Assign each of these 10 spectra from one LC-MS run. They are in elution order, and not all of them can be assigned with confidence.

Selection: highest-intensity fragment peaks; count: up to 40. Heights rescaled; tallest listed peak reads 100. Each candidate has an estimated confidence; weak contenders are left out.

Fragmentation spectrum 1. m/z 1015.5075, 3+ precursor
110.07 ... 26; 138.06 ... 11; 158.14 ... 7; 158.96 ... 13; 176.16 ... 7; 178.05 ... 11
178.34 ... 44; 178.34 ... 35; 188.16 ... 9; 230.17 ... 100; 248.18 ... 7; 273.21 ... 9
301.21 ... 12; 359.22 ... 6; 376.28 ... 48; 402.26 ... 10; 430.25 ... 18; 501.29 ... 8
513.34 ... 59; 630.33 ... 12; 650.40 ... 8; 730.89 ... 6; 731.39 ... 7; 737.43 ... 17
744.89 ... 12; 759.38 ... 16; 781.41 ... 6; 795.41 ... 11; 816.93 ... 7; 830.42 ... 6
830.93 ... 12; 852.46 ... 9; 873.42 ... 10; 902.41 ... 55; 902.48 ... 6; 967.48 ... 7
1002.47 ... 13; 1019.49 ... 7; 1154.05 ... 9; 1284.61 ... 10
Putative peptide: [TMT6plex]-AEAEENEK[TMT6plex]ETAVSTEDDSHHK[TMT6plex] selected as M+1 (prob. 99%)
PTMs: a TMT 6/10/11-plex tag on the N-terminus, a TMT 6/10/11-plex tag on K8 and a TMT 6/10/11-plex tag on K21; Monoisotopic mass: 3042.4987 Da; Organism: Homo sapiens; Stretches of unproven order: K8-E9, S13-E15
Fragment annotation: imm. H 110.07; tag ion 230.17; a1 273.21; b1 301.21; y1 376.28; a2 402.26; b2 430.25; b3 501.29; y2 513.34; b4 630.33; y3 650.40; y4 737.43; b9^2+ 744.89; b5 759.38; b10^2+ 795.41; b11^2+ 830.93; y5 852.46; b6 873.42; y6 967.48; b7 1002.47; b17^2+ 1154.05; y9 1284.61

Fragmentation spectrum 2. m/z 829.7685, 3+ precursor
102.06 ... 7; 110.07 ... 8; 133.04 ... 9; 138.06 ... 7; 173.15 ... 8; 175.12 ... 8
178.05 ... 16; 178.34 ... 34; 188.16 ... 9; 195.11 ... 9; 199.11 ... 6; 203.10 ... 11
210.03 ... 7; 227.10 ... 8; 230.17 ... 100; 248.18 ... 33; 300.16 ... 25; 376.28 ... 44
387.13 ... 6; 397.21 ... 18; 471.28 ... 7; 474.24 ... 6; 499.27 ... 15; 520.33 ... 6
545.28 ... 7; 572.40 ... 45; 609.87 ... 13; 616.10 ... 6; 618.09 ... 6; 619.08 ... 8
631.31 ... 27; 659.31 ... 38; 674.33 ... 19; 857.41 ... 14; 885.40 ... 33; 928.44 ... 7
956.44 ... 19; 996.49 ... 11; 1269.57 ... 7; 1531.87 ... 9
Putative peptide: [TMT6plex]-E[Dehydrated]GTC[Carbamidomethyl]PEAPTDEC[Carbamidomethyl]K[TMT6plex]PVK[TMT6plex] (prob. 20%); [TMT6plex]-EGT[Dehydrated]C[Carbamidomethyl]PEAPTDEC[Carbamidomethyl]K[TMT6plex]PVK[TMT6plex] (prob. 15%); another sequence or form (prob. 65%)
The fragments leave the site open.
Fragment annotation, assuming the first: imm. E 102.06; imm. C(cam) 133.04; tag ion 230.17; y1 376.28; internal C[Carbamidomethyl]PE 387.13; a3 471.28; b3 499.27; y3 572.40; y6^2+ 609.87; a4 631.31; b4 659.31; a6 857.41; b6 885.40; a7 928.44; b7 956.44; b10 1269.57; y9 1531.87

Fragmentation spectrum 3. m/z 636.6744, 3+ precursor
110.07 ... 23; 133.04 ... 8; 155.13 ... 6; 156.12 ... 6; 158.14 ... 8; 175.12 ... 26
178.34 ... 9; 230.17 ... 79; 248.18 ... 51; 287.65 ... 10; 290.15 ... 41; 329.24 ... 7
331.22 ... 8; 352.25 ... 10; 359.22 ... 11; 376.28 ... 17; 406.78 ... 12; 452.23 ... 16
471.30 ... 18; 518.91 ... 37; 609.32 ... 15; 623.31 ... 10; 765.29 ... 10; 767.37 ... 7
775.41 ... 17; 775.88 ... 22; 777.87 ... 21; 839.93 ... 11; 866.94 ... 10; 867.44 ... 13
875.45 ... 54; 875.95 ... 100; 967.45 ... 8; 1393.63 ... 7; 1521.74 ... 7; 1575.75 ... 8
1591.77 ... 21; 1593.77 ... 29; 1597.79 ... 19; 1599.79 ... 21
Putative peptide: [TMT6plex]-ETC[Carbamidomethyl]FAEEGK[TMT6plex]K[TMT6plex] + a sodium ion in place of a proton (+21.982 Da) (site open) (prob. 40%); another sequence or form (prob. 60%)
Fragment annotation: imm. C(cam) 133.04; tag ion 230.17; a1 331.22; b1 359.22; y1 376.28; y4^2+ 471.30; b4 767.37; y9^2+ 775.41; b6 967.45

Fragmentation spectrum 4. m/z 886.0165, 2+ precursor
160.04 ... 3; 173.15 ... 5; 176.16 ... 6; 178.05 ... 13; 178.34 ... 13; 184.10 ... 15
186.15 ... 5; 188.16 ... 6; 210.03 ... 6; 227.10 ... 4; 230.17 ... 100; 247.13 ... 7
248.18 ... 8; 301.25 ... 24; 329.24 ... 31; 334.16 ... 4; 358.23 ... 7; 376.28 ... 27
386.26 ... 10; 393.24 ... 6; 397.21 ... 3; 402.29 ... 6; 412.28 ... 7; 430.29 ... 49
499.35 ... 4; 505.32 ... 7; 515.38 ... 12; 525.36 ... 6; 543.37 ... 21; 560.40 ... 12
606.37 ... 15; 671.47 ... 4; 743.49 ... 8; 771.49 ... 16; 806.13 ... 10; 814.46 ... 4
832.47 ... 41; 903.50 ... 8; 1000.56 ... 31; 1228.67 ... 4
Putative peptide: [TMT6plex]-VTIK[Succinyl]PAPETEK[TMT6plex] (prob. 90%)
PTMs: a TMT 6/10/11-plex tag on the N-terminus, succinylation on K4 and a TMT 6/10/11-plex tag on K11; Monoisotopic mass: 1770.0181 Da; Organism: Homo sapiens; Stretches of unproven order: P7-E8
Fragment annotation: internal PE 227.10; tag ion 230.17; a1 301.25; b1 329.24; y1 376.28; internal K[Succinyl]PA 397.21; a2 402.29; b2-H2O 412.28; b2 430.29; y2 505.32; a3 515.38; b3-H2O 525.36; b3 543.37; y3 606.37; a4 743.49; b4 771.49; y5-H2O 814.46; y5 832.47; y6 903.50; y7 1000.56; y8 1228.67

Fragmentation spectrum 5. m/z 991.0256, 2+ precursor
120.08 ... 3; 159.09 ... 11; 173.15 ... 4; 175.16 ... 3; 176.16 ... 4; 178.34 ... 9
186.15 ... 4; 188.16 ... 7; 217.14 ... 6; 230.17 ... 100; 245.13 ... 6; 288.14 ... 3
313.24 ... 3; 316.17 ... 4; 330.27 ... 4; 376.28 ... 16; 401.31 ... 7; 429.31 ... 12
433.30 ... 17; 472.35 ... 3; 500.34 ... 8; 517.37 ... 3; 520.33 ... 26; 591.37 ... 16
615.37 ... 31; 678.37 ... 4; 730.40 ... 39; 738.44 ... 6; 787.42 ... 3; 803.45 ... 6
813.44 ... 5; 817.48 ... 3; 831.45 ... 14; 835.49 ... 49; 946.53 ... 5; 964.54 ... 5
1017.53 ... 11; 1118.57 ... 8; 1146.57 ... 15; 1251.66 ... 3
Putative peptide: K[TMT6plex]AADDTWEPFASGK[TMT6plex] (prob. 98%)
PTMs: a TMT 6/10/11-plex tag on K1 and a TMT 6/10/11-plex tag on K14; Monoisotopic mass: 1980.0358 Da; Organism: Homo sapiens; Stretches of unproven order: K1-A2
Fragment annotation: imm. F 120.08; imm. W 159.09; internal PF-CO 217.14; tag ion 230.17; internal PF 245.13; internal TW 288.14; internal PFA 316.17; a1 330.27; y1 376.28; a2 401.31; b2 429.31; y2 433.30; a3 472.35; b3 500.34; y3 520.33; y4 591.37; b4 615.37; b5 730.40; y5 738.44; a6 803.45; b6-H2O 813.44; y6-H2O 817.48; b6 831.45; y6 835.49; y7-H2O 946.53; y7 964.54; b7 1017.53; a8 1118.57; b8 1146.57; y9 1251.66

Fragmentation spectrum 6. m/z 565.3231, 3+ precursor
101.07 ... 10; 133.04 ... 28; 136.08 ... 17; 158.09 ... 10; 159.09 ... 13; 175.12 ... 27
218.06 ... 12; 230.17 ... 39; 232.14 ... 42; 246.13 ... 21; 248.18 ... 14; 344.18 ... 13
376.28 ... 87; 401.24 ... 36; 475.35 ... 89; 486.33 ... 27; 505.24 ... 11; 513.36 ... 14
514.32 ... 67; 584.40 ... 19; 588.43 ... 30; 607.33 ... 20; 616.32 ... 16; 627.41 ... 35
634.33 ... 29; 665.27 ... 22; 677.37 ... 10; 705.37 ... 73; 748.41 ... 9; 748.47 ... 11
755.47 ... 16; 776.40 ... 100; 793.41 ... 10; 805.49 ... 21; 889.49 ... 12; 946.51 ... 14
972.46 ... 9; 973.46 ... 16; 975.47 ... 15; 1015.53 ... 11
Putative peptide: [TMT6plex]-SESTAALGC[Carbamidomethyl]LVK[TMT6plex] (prob. 99%)
PTMs: a TMT 6/10/11-plex tag on the N-terminus, carbamidomethylation on C9 and a TMT 6/10/11-plex tag on K12; Monoisotopic mass: 1692.9486 Da; Stretches of unproven order: S1-T4
Fragment annotation: imm. C(cam) 133.04; internal GC[Carbamidomethyl] 218.06; tag ion 230.17; y1 376.28; y2 475.35; y3 588.43; b4-H2O 616.32; b4 634.33; a5 677.37; b5 705.37; a6 748.41; y4 748.47; b6 776.40; y5 805.49; b7 889.49; b8 946.51

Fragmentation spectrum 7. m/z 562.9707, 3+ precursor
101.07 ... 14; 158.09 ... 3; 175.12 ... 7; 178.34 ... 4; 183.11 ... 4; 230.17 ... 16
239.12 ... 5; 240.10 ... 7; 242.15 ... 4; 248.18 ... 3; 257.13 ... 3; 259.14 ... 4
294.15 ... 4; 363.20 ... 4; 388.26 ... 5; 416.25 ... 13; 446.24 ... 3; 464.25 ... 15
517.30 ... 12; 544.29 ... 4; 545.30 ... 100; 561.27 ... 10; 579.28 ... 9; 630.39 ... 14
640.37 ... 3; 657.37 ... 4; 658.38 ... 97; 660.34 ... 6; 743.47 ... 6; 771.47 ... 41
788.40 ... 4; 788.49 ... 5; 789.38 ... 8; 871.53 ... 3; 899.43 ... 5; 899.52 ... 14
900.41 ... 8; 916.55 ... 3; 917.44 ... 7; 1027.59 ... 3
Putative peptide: [TMT6plex]-WELLQQVD[Dehydrated]TSTR (prob. 75%); another sequence or form (prob. 25%)
Fragment annotation: imm. Q 101.07; y1-NH3 158.09; y1 175.12; tag ion 230.17; internal LQ 242.15; internal QQ 257.13; y2-NH3 259.14; y3 363.20; a1 388.26; b1 416.25; y4-H2O 446.24; y4 464.25; a2 517.30; b2 545.30; y5 561.27; a3 630.39; b3-H2O 640.37; b3 658.38; y6 660.34; a4 743.47; b4 771.47; y7 788.40; a5 871.53; y8-NH3 899.43; b5 899.52; b6 1027.59

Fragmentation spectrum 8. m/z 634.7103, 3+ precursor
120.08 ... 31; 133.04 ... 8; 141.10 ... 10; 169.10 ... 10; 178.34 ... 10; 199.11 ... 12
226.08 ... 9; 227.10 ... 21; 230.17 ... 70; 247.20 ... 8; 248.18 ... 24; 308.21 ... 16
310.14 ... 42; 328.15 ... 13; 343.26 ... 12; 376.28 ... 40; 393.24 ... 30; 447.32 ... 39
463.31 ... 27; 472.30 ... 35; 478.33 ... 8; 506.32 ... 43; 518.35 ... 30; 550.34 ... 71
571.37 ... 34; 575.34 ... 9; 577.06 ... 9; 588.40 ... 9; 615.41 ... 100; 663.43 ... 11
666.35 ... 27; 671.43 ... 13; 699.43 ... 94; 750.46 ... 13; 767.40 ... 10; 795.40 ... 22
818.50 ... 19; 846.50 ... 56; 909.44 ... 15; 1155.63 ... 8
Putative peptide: [TMT6plex]-IEVQFPETLPAAK[TMT6plex] selected as M+1 (prob. 99%)
PTMs: a TMT 6/10/11-plex tag on the N-terminus and a TMT 6/10/11-plex tag on K13; Monoisotopic mass: 1900.1075 Da; Organism: Homo sapiens; Stretches of unproven order: P6-L9
Fragment annotation: imm. F 120.08; internal PA-CO 141.10; internal PA 169.10; internal PE-CO 199.11; internal PE 227.10; tag ion 230.17; y4^2+ 308.21; internal PET-H2O 310.14; internal PET 328.15; b1 343.26; y1 376.28; y2 447.32; b2 472.30; y3 518.35; b3 571.37; y4 615.41; a4 671.43; b4 699.43; a5 818.50; b5 846.50; b8-H2O 1155.63

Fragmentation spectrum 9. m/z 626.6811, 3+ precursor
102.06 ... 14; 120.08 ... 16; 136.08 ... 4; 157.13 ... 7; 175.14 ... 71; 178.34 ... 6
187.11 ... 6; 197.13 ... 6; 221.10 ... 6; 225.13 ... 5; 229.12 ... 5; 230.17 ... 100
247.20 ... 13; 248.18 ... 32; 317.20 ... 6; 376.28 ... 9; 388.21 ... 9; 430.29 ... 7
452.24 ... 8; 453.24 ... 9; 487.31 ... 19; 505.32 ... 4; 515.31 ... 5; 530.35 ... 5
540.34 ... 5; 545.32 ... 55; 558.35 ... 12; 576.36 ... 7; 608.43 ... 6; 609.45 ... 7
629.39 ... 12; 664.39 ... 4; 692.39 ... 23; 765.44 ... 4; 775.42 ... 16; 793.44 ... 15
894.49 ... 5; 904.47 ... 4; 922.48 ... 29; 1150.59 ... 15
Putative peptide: unknown

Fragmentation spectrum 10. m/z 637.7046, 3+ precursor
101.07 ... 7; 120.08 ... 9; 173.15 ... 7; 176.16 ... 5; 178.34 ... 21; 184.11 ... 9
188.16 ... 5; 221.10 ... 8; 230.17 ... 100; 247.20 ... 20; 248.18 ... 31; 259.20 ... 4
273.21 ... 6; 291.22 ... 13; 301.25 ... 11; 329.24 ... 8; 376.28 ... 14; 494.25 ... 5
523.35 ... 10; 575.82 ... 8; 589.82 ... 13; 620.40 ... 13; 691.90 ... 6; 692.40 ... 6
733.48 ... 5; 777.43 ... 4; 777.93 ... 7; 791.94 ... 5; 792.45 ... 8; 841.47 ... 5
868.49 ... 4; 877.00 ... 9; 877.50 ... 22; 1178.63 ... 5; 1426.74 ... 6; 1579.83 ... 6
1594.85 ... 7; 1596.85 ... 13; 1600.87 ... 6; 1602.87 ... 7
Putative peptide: [TMT6plex]-VAEGTQVLELPFK[TMT6plex] with a sodium ion in place of a proton (+21.982 Da); the site is not settled (prob. 90%)
Organism: Homo sapiens
Fragment annotation: imm. Q 101.07; imm. F 120.08; tag ion 230.17; a1 301.25; b1 329.24; y1 376.28; y2 523.35; y3 620.40; y10^2+ 691.90; y10^2+ isotope 692.40; y4 733.48; y12^2+ 791.94; y12^2+ isotope 792.45; b9 1178.63

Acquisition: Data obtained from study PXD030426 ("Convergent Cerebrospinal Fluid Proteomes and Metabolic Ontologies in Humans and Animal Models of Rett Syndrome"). Species in the dataset: Homo sapiens and Rattus norvegicus. Tissue lysed in 8 M urea Tris buffer with protease and phosphatase inhibitors, trypsin digested overnight, TMT labelled and pooled; analysed on Orbitrap Fusion Lumos. Digestion was done with trypsin. Fragmentation by HCD; spectra measured on Orbitrap Fusion Lumos.